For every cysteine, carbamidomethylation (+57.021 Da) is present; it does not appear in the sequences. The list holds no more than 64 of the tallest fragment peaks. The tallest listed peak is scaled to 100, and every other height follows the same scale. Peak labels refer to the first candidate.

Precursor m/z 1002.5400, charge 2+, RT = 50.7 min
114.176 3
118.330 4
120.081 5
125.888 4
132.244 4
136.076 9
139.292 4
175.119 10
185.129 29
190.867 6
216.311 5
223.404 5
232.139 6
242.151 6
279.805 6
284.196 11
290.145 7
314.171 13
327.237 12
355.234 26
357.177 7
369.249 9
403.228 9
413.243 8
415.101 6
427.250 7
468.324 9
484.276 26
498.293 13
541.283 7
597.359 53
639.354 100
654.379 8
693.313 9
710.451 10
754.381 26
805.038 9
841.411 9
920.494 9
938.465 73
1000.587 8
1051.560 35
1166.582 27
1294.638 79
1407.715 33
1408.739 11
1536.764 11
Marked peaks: 175.119 y(1) +R | 290.145 y(2) +D | 403.228 y(3) +I | 639.354 y(5) +HV | 754.381 y(6) +N[Deamidated] | 841.411 y(7) +S | 938.465 y(8) +P | 1051.560 y(9) +L | 1166.582 y(10) +D | 1294.638 y(12) +GA | 1407.715 y(13) +I | 1536.764 y(14) +E | 185.129 b(2) +IA | 284.196 b(3) +V | 355.234 b(4) +A | 468.324 b(5) +L | 597.359 b(6) +E | 710.451 b(7) +I | 327.237 a(4) | 242.151 internal-AVA | 314.171 internal-ALE | 357.177 internal-IGAD
Possible identities:
1. IAVALEIGADLPSN[Deamidated]HVIDR [very strong, 99%]
Modified residues: deamidation on N14 | Chemical formula: C88H146N24O29 | Calculated mass: 2003.0688 Da | Precursor mass error: -1.6 ppm | Intensity explained: 76% | Species: Homo sapiens

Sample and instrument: This sample is of Homo sapiens origin. Proteins were digested with trypsin. The method of fragmentation was HCD.